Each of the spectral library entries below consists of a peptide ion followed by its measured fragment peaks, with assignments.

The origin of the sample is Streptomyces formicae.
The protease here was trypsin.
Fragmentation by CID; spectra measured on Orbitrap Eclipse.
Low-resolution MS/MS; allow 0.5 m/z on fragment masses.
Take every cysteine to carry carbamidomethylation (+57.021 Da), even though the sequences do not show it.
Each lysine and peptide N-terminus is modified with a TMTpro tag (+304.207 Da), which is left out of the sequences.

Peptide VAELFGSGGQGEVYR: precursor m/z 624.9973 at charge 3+
717.42=100% <b4+> / 613.29=83% / 865.44=81% <y8+> / 437.24=73% <y3+>
768.88=62% <b13++> / 524.30=59% <b8-H2O++> / 432.78=59% / 524.83=58%
808.39=58% <y7+> / 864.50=58% <b5+> / 461.26=56% / 866.47=52% <y8+ isotope>
613.67=52% / 338.13=51% <y2+> / 505.25=50% / 504.80=42% <b7++>
718.39=42% <b4+ isotope> / 599.32=42% / 719.32=39% / 505.72=37%
461.77=37% / 768.37=36% / 809.33=35% <y7+ isotope> / 1009.43=32% <y10+>
1010.48=32% / 850.42=31% <b14++> / 451.29=30% / 654.82=29% <b11++>
718.82=28% <b12++> / 604.37=28% <b3+> / 719.81=27% / 598.92=27%
751.26=27% <y6+> / 561.72=26% <b9++> / 710.40=24% / 438.17=24% <y3+ isotope>
562.26=23% / 570.27=23% / 921.69=23% / 654.28=22%
Probability correct: 99%

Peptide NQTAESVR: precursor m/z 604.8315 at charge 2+
552.32=100% / 453.22=90% / 756.43=87% / 1051.53=84%
595.74=66% <precursor-H2O++> / 1052.53=55% / 596.29=55% / 1054.52=45%
848.41=42% <b5+> / 1053.53=41% / 1048.54=36% / 361.21=33% <y3+>
587.23=29% / 1050.53=25% / 452.14=24% / 586.73=22%
323.22=21% / 1049.48=20% / 569.99=20% / 582.81=19%
757.39=18% / 1034.55=17% <b7+> / 583.84=15% / 548.24=15%
935.43=14% <b6+> / 1047.55=14% / 575.82=14% / 1016.52=13% <b7-H2O+>
569.51=13% / 547.31=12% <b2+> / 451.26=12% / 719.39=12% <b4+>
578.18=11% / 979.46=10% / 589.76=10% / 622.86=9%
454.28=9% / 662.39=9% <y6+> / 419.18=8% <b1+> / 578.72=8%
Probability correct: 99%

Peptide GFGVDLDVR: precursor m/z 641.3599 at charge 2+
1008.52=100% <b7+> / 274.19=50% <y2+> / 780.39=24% <b5+> / 502.29=15% <y4+>
1009.47=14% <b7+ isotope> / 1124.59=7% / 1125.60=6% / 600.85=6%
1121.57=6% / 1126.59=4% / 1127.62=4% / 599.44=4% <y5-H2O+>
632.23=3% / 1107.48=3% <b8+> / 838.87=3% / 451.32=3%
671.82=3% / 580.59=3% / 565.18=3% / 545.73=3%
1123.49=3% / 1122.56=3% / 565.74=3% / 757.42=3%
839.43=3% / 605.93=2% / 814.48=2% / 592.41=2%
598.97=2% / 665.41=2% <b4+> / 601.44=2% / 257.08=2% <y2-NH3+>
651.36=2% / 600.03=2% / 623.22=2% / 591.76=2%
920.49=2% <y8+> / 624.16=2% / 509.35=2% <b2+> / 627.26=2%
Probability correct: 99%